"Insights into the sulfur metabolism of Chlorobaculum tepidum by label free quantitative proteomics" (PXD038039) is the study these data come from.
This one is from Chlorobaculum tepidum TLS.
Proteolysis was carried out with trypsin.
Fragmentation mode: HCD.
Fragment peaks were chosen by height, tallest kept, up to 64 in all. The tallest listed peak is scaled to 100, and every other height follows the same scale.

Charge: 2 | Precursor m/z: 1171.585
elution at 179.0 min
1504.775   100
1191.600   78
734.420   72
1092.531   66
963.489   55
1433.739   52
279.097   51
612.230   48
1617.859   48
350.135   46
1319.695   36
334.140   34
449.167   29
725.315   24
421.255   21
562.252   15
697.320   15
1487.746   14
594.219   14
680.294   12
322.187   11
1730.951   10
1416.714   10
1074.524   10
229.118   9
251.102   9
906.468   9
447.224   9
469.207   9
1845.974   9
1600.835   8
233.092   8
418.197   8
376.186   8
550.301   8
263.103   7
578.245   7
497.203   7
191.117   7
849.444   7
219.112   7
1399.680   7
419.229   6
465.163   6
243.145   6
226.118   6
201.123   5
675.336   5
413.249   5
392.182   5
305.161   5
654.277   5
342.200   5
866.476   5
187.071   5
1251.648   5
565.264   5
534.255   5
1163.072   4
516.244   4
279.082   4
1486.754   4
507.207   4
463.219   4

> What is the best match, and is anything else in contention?
YDAFDIIANKVEGGDALEVFR
Match probability: 99%

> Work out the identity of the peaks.
- 187.071: internal-DA
- 191.117: internal-AF-CO
- 201.123: internal-DI-CO
- 219.112: internal-AF
- 229.118: internal-DI
- 243.145: internal-NK
- 251.102: a2
- 263.103: internal-FD
- 279.097: b2
- 305.161: y2-NH3
- 322.187: y2
- 334.140: internal-DAF
- 342.200: internal-DII
- 350.135: b3
- 376.186: internal-FDI
- 413.249: internal-ANKV
- 421.255: y3
- 447.224: internal-AFDI
- 449.167: internal-DAFD
- 469.207: a4
- 497.203: b4
- 550.301: y4
- 594.219: b5-H2O
- 612.230: b5
- 697.320: a6
- 725.315: b6
- 734.420: y6
- 849.444: y7
- 906.468: y8
- 963.489: y9
- 1074.524: y10-H2O
- 1092.531: y10
- 1163.072: precursor-NH3 2+
- 1191.600: y11
- 1319.695: y12
- 1416.714: y13-NH3
- 1433.739: y13
- 1486.754: y14-H2O
- 1487.746: y14-NH3
- 1504.775: y14
- 1600.835: y15-NH3
- 1617.859: y15
- 1730.951: y16
- 1845.974: y17

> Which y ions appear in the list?
y2, y3, y4, y6, y7, y8, y9, y10, y11, y12, y13, y14, y15, y16 and y17.